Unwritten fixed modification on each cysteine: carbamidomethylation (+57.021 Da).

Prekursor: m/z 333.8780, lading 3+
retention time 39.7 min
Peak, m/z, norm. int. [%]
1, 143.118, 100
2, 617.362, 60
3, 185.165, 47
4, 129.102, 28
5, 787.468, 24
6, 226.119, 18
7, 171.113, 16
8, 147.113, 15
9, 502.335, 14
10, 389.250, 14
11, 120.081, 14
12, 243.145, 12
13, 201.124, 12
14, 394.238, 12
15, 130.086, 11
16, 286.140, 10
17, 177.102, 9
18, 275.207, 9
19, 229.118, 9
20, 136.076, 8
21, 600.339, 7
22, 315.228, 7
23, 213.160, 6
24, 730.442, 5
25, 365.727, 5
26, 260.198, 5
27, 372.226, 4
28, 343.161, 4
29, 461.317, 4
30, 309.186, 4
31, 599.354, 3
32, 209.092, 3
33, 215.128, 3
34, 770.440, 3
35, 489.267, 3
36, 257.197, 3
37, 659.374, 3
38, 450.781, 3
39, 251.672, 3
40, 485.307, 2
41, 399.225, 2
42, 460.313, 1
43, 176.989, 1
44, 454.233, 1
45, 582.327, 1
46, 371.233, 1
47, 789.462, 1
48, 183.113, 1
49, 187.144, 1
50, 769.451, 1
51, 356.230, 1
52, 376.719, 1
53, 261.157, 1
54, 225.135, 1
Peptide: VIGIDLNKK - 0.99
Modifications: none | Monoisotopic mass: 998.6124 Da | Error: -0.3 ppm | Intensity explained: 83% | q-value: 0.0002 | Species: Clostridioides difficile | Measured neutral mass: 998.612 Da
Fragment matches:
m/z 129.10: y1-H2O
m/z 130.09: y1-NH3
m/z 143.12: internal IG-CO
m/z 147.11: y1
m/z 171.11: internal IG
m/z 185.17: a2
m/z 201.12: internal ID-CO
m/z 213.16: b2
m/z 229.12: internal ID
m/z 243.15: internal NK
m/z 251.67: y4++
m/z 257.20: y2-H2O
m/z 275.21: y2
m/z 286.14: internal GID
m/z 309.19: y5++
m/z 343.16: internal DLN
m/z 356.23: internal LNK
m/z 365.73: y6++
m/z 372.23: y3-NH3
m/z 389.25: y3
m/z 394.24: y7++
m/z 399.23: internal IGID
m/z 450.78: y8++
m/z 485.31: y4-NH3
m/z 502.34: y4
m/z 599.35: y5-H2O
m/z 600.34: y5-NH3
m/z 617.36: y5
m/z 730.44: y6
m/z 769.45: y7-H2O
m/z 770.44: y7-NH3
m/z 787.47: y7

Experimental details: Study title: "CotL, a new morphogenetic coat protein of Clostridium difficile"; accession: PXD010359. The sample material stems from Clostridioides difficile 630. Recorded for this sample: strain: 630; material: spores; extract: total spore proteins, urea 8 M. Cleaved with trypsin. The mass spectrometer used was Q Exactive HF, with HCD as the fragmentation method.